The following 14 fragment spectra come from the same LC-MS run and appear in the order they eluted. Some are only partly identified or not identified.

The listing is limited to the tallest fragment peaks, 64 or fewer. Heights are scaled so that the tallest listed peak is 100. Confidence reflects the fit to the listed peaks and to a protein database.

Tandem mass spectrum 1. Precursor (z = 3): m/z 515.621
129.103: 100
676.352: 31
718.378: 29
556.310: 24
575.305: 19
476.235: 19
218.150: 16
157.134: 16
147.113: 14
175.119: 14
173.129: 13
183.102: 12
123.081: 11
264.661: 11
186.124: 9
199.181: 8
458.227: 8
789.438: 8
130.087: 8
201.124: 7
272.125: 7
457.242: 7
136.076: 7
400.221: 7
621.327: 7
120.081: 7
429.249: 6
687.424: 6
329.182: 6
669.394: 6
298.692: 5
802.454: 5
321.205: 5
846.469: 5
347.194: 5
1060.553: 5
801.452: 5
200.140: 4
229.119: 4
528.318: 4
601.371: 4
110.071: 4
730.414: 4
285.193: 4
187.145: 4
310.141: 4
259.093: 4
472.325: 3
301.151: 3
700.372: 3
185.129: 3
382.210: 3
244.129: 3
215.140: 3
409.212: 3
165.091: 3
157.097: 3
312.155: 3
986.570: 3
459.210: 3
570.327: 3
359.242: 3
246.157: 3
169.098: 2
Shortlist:
#1 KATEQGKAEELLAR picked at isotope +1: 0.90
Modified residues: none | Elemental formula: C65H114N20O23 | Monoisotopic mass: 1542.8366 Da
Matched peaks: y1 175.119, b2 200.140, y2 246.157, y3 359.242, y4 472.325, y5 601.371, y6 730.414, y7 801.452, y7 isotope 802.454, y9 986.570

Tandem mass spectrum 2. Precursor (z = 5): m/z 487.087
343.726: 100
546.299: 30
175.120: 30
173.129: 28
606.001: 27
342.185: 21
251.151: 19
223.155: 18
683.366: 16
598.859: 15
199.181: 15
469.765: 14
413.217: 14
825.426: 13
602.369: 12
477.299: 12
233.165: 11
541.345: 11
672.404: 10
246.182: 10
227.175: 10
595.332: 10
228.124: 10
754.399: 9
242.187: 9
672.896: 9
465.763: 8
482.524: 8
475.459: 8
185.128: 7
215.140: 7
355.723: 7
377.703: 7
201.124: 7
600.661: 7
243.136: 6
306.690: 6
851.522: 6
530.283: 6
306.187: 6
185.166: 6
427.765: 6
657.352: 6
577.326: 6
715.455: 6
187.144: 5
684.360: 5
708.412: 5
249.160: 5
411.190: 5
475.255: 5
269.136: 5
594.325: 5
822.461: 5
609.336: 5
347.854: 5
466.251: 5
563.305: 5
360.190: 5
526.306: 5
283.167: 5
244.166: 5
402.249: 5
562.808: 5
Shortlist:
#1 HIKPYVLKGETILIAAHGNSLR picked at isotope +1: 0.90
Modified residues: none | Elemental formula: C111H184N32O29 | Monoisotopic mass: 2429.3907 Da
Matched peaks: y1 175.120, a2 223.155, b2 251.151, y6++ 342.185, y7++ 377.703, y8++ 413.217, y9++ 469.765, y10++ 526.306, y5 546.299, y6 683.366, y7 754.399, y8 825.426, b7 851.522

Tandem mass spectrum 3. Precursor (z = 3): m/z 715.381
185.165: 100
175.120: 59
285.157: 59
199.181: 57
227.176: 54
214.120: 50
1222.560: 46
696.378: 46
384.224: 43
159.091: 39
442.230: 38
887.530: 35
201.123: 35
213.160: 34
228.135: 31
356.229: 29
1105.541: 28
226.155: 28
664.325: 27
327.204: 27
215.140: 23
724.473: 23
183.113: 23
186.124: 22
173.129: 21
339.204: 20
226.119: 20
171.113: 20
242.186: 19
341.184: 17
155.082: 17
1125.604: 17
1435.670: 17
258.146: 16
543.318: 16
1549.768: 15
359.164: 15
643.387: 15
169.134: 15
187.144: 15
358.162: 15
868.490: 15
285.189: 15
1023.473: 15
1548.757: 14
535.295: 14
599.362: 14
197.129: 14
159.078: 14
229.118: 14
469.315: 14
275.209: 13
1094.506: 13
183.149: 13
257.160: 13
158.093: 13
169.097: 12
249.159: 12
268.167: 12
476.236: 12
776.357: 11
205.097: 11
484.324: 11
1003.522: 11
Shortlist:
#1 IVGGVAVINVGAATET(fo)EMKEK: 0.25
#2 IVGGVAVINVGAAT(fo)ETEMKEK: 0.15
Localization is not certain.
Matched peaks under the best match: a2 185.165, b2 213.160, internal VGG 214.120, internal GVA 228.135, a3 242.186, y2-H2O 258.146, internal GGVA 285.157, b4 327.204, internal INVG 384.224, y4 535.295, y5 664.325, y6-NH3 776.357, y8 1023.473, y9 1094.506, y11 1222.560, y13 1435.670, y14 1548.757, y14 isotope 1549.768

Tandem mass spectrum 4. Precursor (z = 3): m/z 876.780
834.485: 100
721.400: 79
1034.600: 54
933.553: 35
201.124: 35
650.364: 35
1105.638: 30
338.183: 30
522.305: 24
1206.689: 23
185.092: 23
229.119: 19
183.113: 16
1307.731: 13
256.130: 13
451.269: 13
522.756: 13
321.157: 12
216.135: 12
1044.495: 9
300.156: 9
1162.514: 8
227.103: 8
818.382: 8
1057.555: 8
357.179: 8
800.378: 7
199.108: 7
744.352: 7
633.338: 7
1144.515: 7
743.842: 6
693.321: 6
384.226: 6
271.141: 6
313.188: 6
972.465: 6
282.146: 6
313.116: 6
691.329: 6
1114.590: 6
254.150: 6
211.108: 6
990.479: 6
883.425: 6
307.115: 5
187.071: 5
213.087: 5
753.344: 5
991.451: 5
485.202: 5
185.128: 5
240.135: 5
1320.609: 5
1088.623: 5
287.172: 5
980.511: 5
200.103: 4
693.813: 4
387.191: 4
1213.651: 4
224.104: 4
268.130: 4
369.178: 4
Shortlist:
#1 EVASKTSDTAGDGTTTATVLAQAIYR picked at isotope +1: 0.99
Modified residues: none | Elemental formula: C110H183N31O43 | Monoisotopic mass: 2626.3086 Da
Matched peaks: internal LA 185.128, internal AQ 200.103, a2 201.124, b2-H2O 211.108, internal SK 216.135, b2 229.119, internal AQA 271.141, b3-H2O 282.146, internal ASK 287.172, b3 300.156, internal LAQ 313.188, y2-NH3 321.157, y2 338.183, b4-H2O 369.178, internal LAQA 384.226, b4 387.191, y3 451.269, y4 522.305, y5-NH3 633.338, y5 650.364, y6 721.400, b8-H2O 800.378, b8 818.382, y7 834.485, y8 933.553, b10-H2O 972.465, b10 990.479, y9 1034.600, y10 1105.638, b12-H2O 1144.515, b12 1162.514, y11 1206.689, y12 1307.731

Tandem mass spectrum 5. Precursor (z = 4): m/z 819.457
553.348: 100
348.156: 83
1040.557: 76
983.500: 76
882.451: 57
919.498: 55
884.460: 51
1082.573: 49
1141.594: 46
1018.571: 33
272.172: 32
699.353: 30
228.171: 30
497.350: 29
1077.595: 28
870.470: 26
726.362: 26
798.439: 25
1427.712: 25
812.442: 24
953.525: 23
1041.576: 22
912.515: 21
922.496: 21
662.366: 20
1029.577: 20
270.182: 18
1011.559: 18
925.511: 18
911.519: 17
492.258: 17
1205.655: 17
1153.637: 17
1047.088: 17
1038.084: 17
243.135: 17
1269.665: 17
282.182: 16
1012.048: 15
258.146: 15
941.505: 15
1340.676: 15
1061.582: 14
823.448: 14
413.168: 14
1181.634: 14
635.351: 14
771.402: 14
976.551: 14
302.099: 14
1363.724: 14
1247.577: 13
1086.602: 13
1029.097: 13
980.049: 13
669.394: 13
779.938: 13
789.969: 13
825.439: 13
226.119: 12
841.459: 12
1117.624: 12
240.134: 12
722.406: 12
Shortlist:
#1 GIVKVGDEIEIVGLRPTQSTVVTGVEM(ox)FRK picked at isotope +1: 0.99
Modified residues: oxidation on M27 | Elemental formula: C144H245N39O45S | Monoisotopic mass: 3272.7802 Da
Matched peaks: internal VTG-H2O 240.134, internal VTG 258.146, b3 270.182, internal GDE 302.099, y8++ 492.258, b5 497.350, y5-CH4SO 662.366, b7 669.394, y5 726.362, b15++ 789.969, b8 798.439, y6 825.439, y7 882.451, b9 911.519, b9 isotope 912.515, y8-CH4SO 919.498, y8 983.500, y18++ 1011.559, y9-CH4SO 1018.571, b20-H2O++ 1038.084, b10 1040.557, b20++ 1047.088, y9 1082.573, y20++ 1117.624, b11 1153.637, y10 1181.634

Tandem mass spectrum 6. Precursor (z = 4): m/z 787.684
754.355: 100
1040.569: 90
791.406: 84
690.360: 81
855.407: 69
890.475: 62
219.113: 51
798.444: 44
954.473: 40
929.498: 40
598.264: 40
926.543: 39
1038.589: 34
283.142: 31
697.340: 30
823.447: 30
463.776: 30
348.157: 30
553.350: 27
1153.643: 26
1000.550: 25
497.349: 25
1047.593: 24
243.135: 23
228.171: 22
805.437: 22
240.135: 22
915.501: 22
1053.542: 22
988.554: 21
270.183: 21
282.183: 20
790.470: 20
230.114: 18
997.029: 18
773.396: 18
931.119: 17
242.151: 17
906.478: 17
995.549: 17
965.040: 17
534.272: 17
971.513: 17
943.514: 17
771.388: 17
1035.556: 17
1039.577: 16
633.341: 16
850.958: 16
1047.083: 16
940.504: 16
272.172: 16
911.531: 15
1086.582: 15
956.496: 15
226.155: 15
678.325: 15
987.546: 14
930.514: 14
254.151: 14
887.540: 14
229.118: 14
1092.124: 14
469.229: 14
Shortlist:
#1 GIVKVGDEIEIVGLRPTQSTVVTGVEM(ox)FR picked at isotope +2: 0.90
Modified residues: oxidation on M27 | Elemental formula: C138H233N37O44S | Monoisotopic mass: 3144.6853 Da
Matched peaks: b3 270.183, y3 469.229, b5 497.349, y4-CH4SO 534.272, y4 598.264, y5-CH4SO 633.341, y6-CH4SO 690.360, y5 697.340, y6 754.355, y7-CH4SO 791.406, b8 798.444, y7 855.407, y8-CH4SO 890.475, b9 911.531, y8 954.473, y18-CH4SO++ 965.040, b19-H2O++ 987.546, y18++ 997.029, b20-NH3++ 1038.589, b10 1040.569, b20++ 1047.083, b20++ isotope 1047.593, y9 1053.542, b11 1153.643

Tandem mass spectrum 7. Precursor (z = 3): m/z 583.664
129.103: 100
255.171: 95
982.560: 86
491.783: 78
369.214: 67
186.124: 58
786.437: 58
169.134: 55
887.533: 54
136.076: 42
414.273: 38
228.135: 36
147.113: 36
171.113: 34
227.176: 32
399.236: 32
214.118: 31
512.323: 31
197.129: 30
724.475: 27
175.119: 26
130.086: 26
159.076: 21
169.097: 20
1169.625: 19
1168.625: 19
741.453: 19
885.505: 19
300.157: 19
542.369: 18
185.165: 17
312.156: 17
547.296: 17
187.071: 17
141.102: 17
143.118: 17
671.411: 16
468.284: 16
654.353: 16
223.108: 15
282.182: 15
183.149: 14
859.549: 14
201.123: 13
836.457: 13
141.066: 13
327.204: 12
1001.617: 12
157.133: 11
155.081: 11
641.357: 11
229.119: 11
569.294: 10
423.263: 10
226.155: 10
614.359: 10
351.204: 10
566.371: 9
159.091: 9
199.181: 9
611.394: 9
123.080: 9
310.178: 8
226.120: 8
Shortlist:
#1 (fo)-LINVLGEPVDEKGPIK: 0.85
Modified residues: formylation on the N-terminus | Elemental formula: C79H133N19O25 | Monoisotopic mass: 1747.9720 Da
Matched peaks: y1-H2O 129.103, y1-NH3 130.086, y1 147.113, a2 227.176, b2 255.171, internal LGE 300.157, internal PVD 312.156, y6-H2O++ 327.204, b3-H2O 351.204, b3 369.214, y4 414.273, b4 468.284, y9++ 491.783, y5 542.369, y10-H2O++ 547.296, internal PVDEK 569.294, y12++ 641.357, y6 671.411, y7 786.437, y8 885.505, y9 982.560, y11 1168.625, y11 isotope 1169.625

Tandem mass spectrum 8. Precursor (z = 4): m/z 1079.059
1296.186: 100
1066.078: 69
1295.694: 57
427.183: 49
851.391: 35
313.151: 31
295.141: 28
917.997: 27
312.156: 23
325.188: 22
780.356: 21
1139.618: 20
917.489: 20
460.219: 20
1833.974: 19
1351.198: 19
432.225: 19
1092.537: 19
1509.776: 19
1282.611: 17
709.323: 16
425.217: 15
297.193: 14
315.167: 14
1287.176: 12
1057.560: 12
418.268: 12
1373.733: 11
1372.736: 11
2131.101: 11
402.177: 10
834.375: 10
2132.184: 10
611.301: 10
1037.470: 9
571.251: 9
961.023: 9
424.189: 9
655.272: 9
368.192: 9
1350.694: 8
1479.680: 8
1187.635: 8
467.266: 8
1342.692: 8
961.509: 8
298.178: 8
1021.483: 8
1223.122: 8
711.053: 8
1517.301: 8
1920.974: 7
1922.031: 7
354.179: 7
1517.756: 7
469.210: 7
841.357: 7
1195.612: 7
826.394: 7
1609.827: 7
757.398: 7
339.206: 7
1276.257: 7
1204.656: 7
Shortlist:
#1 GALPVDDPNAAAWSQVQPSQFPLSPQVHWQNRIQEATVK picked at isotope +3: 0.85
Modified residues: none | Elemental formula: C193H293N55O58 | Monoisotopic mass: 4309.1669 Da
Matched peaks: internal QPS-H2O 295.141, internal PLS 298.178, internal PVD 312.156, internal QPS 313.151, internal SQV 315.167, internal VQP 325.188, b4 339.206, internal PNAA 354.179, internal WSQ 402.177, y4 418.268, internal PNAAA 425.217, internal PVDD 427.183, internal PSQF 460.219, y18+++ 711.053, y15++ 917.489, y15++ isotope 917.997, y16++ 961.023, b11 1021.483, y18-NH3++ 1057.560, y18++ 1066.078, b12 1092.537, y19++ 1139.618, y22-NH3++ 1287.176, y22++ 1295.694, y22++ isotope 1296.186, y23-H2O++ 1350.694, y23-NH3++ 1351.198, y11 1372.736, y11 isotope 1373.733, y12 1509.776, y27++ 1609.827, y15 1833.974, y16 1920.974, y18 2131.101

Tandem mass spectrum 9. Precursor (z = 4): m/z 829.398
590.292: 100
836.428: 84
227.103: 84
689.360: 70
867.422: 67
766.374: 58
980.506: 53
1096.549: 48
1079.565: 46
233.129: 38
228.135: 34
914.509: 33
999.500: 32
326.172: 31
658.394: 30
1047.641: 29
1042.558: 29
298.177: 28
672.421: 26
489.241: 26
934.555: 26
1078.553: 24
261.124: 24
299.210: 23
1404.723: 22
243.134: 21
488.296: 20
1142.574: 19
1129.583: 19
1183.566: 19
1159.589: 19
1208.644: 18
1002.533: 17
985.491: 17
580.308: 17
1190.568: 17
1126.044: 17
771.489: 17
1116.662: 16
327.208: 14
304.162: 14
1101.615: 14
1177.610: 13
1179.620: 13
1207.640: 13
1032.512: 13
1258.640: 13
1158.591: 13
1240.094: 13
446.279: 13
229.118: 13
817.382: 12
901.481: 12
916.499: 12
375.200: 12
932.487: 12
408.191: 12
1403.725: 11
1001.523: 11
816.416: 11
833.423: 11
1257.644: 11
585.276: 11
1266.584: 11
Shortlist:
#1 SMTTSLDVVEGMQFDRGYISPYFVTNAER picked at isotope +1: 0.90
Modified residues: none | Elemental formula: C145H221N37O48S2 | Monoisotopic mass: 3312.5431 Da
Matched peaks: internal ISP 298.177, y2 304.162, y3 375.200, internal PYF 408.191, y4 489.241, y5 590.292, y6 689.360, b8-H2O 817.382, y7 836.428, y8 999.500, y27+++ 1032.512, y9-H2O 1078.553, y9-H2O isotope 1079.565, y9 1096.549, y19++ 1126.044, y10 1183.566, y20++ 1190.568, y21++ 1240.094

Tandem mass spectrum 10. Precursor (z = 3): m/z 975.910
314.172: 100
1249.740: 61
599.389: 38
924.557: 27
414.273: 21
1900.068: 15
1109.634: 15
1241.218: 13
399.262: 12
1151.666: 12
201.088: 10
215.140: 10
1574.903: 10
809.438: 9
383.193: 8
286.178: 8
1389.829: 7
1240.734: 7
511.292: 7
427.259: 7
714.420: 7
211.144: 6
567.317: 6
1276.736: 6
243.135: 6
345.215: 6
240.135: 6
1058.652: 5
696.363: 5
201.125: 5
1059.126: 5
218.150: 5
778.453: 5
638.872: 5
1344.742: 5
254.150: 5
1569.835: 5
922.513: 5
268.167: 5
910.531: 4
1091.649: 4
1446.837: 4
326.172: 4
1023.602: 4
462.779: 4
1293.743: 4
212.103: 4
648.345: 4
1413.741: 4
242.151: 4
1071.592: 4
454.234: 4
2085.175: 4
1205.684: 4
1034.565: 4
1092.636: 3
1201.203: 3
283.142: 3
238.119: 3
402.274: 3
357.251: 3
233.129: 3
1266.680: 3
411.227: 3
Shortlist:
#1 IAEIPVGEALIGRVVNAIGQPIDGKGPIK picked at isotope +1: 0.90
Modified residues: none | Elemental formula: C132H226N36O38 | Monoisotopic mass: 2923.6859 Da
Matched peaks: internal AE 201.088, internal IP 211.144, internal EI-CO 215.140, internal AIG 242.151, internal EI 243.135, internal PVG 254.150, internal GPI 268.167, internal GQP 283.142, a3 286.178, b3 314.172, internal PID 326.172, y3 357.251, internal PVGE 383.193, a4 399.262, internal AEIP 411.227, y4 414.273, b4 427.259, internal QPID 454.234, y9++ 462.779, internal PIDGK 511.292, internal PVGEAL 567.317, y6 599.389, y13-NH3++ 638.872, y7 714.420, b8 809.438, y9 924.557, y21++ 1058.652, y11 1109.634, y23++ 1151.666, y24++ 1201.203, y12-NH3 1205.684, y25-H2O++ 1240.734, y25-NH3++ 1241.218, y25++ 1249.740, y13-NH3 1276.736, y13 1293.743

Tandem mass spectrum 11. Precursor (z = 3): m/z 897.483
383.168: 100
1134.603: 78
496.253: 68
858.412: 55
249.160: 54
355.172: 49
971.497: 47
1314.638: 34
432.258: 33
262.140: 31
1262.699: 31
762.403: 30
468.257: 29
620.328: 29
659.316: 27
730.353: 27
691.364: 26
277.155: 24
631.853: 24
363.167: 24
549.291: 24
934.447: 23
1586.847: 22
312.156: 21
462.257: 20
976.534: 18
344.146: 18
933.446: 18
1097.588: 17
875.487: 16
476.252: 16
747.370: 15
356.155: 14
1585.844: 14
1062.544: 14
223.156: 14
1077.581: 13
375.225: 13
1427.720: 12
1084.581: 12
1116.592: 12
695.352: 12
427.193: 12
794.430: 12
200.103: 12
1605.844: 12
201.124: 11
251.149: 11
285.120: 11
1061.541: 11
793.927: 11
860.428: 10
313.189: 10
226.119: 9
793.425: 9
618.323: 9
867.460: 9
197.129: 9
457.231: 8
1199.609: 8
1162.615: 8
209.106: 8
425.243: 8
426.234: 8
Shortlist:
#1 SSAHIYAQIIDDIKGTTLAAASSLDK picked at isotope +1: 0.99
Modified residues: none | Elemental formula: C117H193N31O41 | Monoisotopic mass: 2688.3970 Da
Matched peaks: internal AQ 200.103, internal SL 201.124, internal AH 209.106, internal HI-CO 223.156, internal IY-CO 249.160, internal HI 251.149, y2 262.140, internal IY 277.155, internal AQI 313.189, internal IDD 344.146, a4 355.172, internal YAQ 363.167, y3 375.225, b4 383.168, internal IIDD 457.231, y4 462.257, a5 468.257, internal IYAQ 476.252, b5 496.253, y5 549.291, y6 620.328, y13++ 631.853, b6 659.316, y7 691.364, b7 730.353, y8 762.403, b8 858.412, y9 875.487, b9 971.497, y10 976.534, y11 1077.581, b10 1084.581, y21++ 1097.588, y12-H2O 1116.592, y12 1134.603, b11 1199.609, y13 1262.699, b12 1314.638, b13 1427.720, y16 1605.844

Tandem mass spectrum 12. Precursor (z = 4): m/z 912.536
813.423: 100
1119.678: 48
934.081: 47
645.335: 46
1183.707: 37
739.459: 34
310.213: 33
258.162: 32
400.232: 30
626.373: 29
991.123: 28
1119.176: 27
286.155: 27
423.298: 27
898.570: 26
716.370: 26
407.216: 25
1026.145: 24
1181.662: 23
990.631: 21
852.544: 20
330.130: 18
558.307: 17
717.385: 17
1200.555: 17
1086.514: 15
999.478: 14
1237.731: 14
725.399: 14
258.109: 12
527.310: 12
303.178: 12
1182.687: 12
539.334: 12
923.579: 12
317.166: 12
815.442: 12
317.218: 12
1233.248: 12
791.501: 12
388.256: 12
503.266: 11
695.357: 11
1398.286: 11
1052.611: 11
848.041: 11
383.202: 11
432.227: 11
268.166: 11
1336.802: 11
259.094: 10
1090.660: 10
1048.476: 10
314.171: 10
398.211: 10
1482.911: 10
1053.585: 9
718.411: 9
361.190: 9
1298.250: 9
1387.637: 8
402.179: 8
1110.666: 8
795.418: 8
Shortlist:
#1 MGKPLVIIAEEVEGEALATLVVNKLRGTLNVAAVK picked at isotope +1: 0.99
Modified residues: none | Elemental formula: C163H285N43O48S | Monoisotopic mass: 3645.0903 Da
Matched peaks: internal GEA 258.109, internal PLV 310.213, internal IAE 314.171, b3 317.166, y3 317.218, internal AEE 330.130, y4 388.256, internal PLVI 423.298, b5 527.310, b6 626.373, b14-NH3++ 725.399, b7 739.459, y15++ 791.501, y16++ 848.041, b8 852.544, y17++ 898.570, b9 923.579, y18++ 934.081, y19++ 990.631, y20++ 1026.145, b10 1052.611, y21++ 1090.660, y32+++ 1110.666, y22++ 1119.176, y22++ isotope 1119.678, b11 1181.662, y23++ 1183.707, y24++ 1233.248, y14 1482.911

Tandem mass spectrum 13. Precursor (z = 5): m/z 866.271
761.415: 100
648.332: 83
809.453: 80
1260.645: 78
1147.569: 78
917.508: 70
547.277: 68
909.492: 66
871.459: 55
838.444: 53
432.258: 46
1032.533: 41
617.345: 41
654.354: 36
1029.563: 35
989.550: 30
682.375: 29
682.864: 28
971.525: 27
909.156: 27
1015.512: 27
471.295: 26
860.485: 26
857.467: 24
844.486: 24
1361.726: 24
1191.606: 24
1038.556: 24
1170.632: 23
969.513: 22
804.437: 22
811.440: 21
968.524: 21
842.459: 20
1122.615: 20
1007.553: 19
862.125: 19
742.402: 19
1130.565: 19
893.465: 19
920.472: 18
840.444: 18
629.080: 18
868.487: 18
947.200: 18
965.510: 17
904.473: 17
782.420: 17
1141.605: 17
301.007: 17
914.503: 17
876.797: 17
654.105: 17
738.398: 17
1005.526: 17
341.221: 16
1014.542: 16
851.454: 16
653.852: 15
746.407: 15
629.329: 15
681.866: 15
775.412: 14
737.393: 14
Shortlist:
#1 RRPYSVVLFDEIEKAHPDVFNVLLQVLDDGVLTDSLGR picked at isotope +2: 0.80
#2 RRPYSVVLFDEIEKAHPDVFN(deam)VLLQVLDDGVLTDSLGR picked at isotope +1: 0.10
A deamidated peptide is hard to tell from a heavier isotope of the unmodified one.
Matched peaks under the best match: internal LQV 341.221, y4 432.258, y5 547.277, b10++ 617.345, y6 648.332, b11++ 681.866, b12++ 738.398, b6-NH3 742.402, y7 761.415, b21+++ 838.444, y16++ 857.467, y8 860.485, b22+++ 871.459, b23+++ 909.156, b23+++ isotope 909.492, y9 917.508, y10-NH3 1015.512, y10 1032.533, y11 1147.569, b20-NH3++ 1191.606, y12 1260.645

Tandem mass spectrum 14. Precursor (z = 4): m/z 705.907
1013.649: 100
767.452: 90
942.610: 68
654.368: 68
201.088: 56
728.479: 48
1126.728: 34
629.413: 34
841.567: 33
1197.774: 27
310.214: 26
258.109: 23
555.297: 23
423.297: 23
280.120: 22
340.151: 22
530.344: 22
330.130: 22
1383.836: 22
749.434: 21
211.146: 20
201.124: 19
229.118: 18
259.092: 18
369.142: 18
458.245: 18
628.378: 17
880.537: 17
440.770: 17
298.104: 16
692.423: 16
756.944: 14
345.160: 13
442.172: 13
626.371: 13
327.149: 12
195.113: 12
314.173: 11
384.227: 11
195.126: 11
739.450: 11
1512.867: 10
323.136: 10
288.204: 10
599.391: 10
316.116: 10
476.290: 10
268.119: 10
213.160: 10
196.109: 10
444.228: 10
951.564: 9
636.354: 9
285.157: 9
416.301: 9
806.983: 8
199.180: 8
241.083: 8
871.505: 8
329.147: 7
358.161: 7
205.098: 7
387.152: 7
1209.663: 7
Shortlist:
#1 (fo)-MGKPLVIIAEEVEGEALATLVVNKLR: 0.80
Matched peaks: internal AE 201.088, internal EV-CO 201.124, internal PL 211.146, internal LV 213.160, internal EV 229.118, internal EE-H2O 241.083, internal GEA 258.109, internal EE 259.092, y2 288.204, internal EGE-H2O 298.104, internal PLV 310.214, internal IAE 314.173, internal EGE 316.116, b3-H2O 327.149, internal AEE 330.130, internal EEV-H2O 340.151, b3 345.160, internal EEV 358.161, b7++ 384.227, internal EGEA 387.152, y3 416.301, internal PLVI 423.297, b8++ 440.770, b9++ 476.290, y4 530.344, b5 555.297, y11++ 599.391, a6 626.371, y5 629.413, b6-H2O 636.354, b6 654.368, y13++ 692.423, y6 728.479, b7-H2O 749.434, y14++ 756.944, b7 767.452, y7 841.567, b8 880.537, y8 942.610, b9 951.564, y9 1013.649, y10 1126.728, y11 1197.774, b11 1209.663, y13 1383.836, y14 1512.867

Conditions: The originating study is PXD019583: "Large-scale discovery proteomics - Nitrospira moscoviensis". Sample source (organism): Nitrospira moscoviensis. Experimental condition: strain: M-1; genome: NZ_CP011801.1; material: cells; medium: NOB mineral salts medium with nitrite; setting: membrane bioreactor, steady state; extract: membrane protein fraction (DDM solubilised). The enzyme used for digestion was trypsin. Spectra were acquired on Q Exactive.